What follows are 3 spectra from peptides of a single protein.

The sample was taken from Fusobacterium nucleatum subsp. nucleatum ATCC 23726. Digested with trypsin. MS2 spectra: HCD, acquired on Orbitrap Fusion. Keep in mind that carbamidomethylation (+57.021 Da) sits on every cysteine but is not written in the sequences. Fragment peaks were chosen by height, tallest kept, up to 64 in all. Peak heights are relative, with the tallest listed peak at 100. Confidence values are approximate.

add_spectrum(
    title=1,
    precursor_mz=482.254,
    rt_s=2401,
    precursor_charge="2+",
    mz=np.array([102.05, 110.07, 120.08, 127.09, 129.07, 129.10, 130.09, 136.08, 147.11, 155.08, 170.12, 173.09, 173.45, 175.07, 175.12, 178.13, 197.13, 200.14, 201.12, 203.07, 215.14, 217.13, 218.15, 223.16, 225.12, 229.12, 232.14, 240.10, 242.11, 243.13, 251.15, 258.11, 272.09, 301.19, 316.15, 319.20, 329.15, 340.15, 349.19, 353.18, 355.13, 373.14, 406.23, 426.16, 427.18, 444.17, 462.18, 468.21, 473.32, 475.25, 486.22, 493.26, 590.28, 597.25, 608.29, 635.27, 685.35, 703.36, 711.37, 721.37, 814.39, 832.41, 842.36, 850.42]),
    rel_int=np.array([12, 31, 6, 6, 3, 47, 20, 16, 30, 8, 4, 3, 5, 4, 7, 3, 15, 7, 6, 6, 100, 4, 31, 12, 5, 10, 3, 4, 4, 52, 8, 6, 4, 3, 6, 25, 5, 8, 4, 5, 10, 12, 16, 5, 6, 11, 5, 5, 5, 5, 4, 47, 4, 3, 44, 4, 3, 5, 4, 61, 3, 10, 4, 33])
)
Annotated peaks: {"102.05": "imm. E", "129.10": "y1-H2O", "130.09": "y1-NH3", "147.11": "y1", "155.08": "int TA-H2O", "173.09": "int TA", "175.07": "int SS", "200.14": "y2-H2O", "201.12": "y2-NH3", "203.07": "int DS", "215.14": "a2", "218.15": "y2", "225.12": "b2-H2O", "229.12": "int ID", "243.13": "b2", "301.19": "y3-H2O", "316.15": "int IDS", "319.20": "y3", "406.23": "y4", "475.25": "y5-H2O", "493.26": "y5", "590.28": "y6-H2O", "608.29": "y6", "703.36": "y7-H2O", "721.37": "y7", "832.41": "y8-H2O", "850.42": "y8"}
Candidate: IEIDSSTAK (firm, 99%)

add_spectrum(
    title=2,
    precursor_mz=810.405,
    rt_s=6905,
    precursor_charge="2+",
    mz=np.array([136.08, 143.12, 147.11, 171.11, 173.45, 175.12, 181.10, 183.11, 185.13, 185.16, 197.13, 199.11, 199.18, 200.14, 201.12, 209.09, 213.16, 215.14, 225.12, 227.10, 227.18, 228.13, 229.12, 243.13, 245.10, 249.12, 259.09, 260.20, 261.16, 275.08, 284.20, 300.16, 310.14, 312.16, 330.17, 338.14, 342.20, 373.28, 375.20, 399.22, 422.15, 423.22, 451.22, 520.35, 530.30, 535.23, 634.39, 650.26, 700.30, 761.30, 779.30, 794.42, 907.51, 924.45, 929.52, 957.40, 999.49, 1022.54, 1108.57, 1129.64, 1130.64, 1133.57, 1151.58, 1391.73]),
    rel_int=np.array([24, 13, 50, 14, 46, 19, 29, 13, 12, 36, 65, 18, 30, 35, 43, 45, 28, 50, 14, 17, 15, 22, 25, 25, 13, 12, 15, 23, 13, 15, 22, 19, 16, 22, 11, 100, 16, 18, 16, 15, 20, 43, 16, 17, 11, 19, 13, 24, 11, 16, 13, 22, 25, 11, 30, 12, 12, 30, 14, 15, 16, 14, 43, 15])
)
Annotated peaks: {"147.11": "y1", "199.11": "a2", "209.09": "b2-H2O", "227.10": "b2", "260.20": "y2", "338.14": "b3-H2O", "373.28": "y3", "375.20": "int NFL", "422.15": "int CNF", "451.22": "b4-H2O", "520.35": "y4", "535.23": "int LCNF", "634.39": "y5", "794.42": "y6", "907.51": "y7", "1022.54": "y8", "1133.57": "y9-H2O", "1151.58": "y9"}
Candidate: EPEIEDLCNFLIK (firm, 99%)

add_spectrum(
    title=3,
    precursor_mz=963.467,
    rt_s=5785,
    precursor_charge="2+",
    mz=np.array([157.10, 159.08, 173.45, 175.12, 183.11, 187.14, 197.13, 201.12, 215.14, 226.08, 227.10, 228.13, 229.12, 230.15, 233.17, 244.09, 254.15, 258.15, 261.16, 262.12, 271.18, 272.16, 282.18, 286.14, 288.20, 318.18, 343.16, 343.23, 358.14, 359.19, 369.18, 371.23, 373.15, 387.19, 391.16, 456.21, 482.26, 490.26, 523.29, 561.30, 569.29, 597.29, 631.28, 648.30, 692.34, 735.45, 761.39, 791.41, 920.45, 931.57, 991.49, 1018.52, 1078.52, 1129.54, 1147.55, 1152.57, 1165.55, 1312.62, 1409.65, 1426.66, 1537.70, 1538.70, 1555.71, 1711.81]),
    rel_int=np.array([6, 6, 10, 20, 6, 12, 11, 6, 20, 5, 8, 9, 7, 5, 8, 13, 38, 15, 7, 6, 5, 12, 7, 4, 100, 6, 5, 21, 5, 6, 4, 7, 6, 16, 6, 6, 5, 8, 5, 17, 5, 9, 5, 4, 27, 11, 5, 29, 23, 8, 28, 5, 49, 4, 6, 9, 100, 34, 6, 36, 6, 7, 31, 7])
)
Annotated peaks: {"157.10": "int GV", "159.08": "int TG", "175.12": "y1", "187.14": "a2", "197.13": "b2-H2O", "201.12": "int VE-CO", "215.14": "b2", "226.08": "int EN-H2O", "229.12": "int VE", "244.09": "int EN", "254.15": "b3-H2O", "258.15": "int TGV", "262.12": "int NF", "271.18": "y2-NH3", "272.16": "b3", "286.14": "int GVE", "288.20": "y2", "343.16": "int VEN", "343.23": "a4", "371.23": "b4", "373.15": "int ENF-H2O", "387.19": "int TGVE", "391.16": "int ENF", "482.26": "b5-H2O", "490.26": "y4", "561.30": "y5", "597.29": "b6-NH3", "648.30": "y12-NH3 2+", "692.34": "y6", "761.39": "b7", "791.41": "y7", "920.45": "y8", "991.49": "y9", "1078.52": "y10", "1147.55": "y11-H2O", "1165.55": "y11", "1312.62": "y12", "1409.65": "y13-NH3", "1426.66": "y13", "1537.70": "y14-H2O", "1538.70": "y14-H2O iso1", "1555.71": "y14", "1711.81": "y16"}
Candidate: ITGVENFSSAEVMASDLR (firm, 99%)

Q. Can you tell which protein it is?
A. UDP-N-acetylglucosamine 1-carboxyvinyltransferase (murA, Q8RIQ1).

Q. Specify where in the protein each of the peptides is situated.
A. EPEIEDLCNFLIK (191-203), IEIDSSTAK (348-356), ITGVENFSSAEVMASDLR (357-374).

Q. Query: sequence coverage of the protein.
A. 9% coverage, from 40 of 423 residues.